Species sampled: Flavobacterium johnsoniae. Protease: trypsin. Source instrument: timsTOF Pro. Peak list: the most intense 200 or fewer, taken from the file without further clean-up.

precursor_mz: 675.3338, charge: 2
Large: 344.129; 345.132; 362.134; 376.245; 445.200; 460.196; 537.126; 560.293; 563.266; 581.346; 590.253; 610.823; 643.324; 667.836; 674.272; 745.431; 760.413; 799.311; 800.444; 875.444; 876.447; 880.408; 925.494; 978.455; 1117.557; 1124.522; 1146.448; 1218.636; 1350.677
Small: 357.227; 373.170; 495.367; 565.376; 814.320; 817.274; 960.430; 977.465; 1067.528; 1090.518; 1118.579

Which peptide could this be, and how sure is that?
{"MTEIDIEKENK": "99%"}

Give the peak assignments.
- y10, 1218.636
- b3, 362.134
- b5, 590.253
- b3-H2O, 344.129
- y6, 760.413
- y7 13C, 876.447
- y7, 875.444
- y9, 1117.557
- y3-NH3, 373.170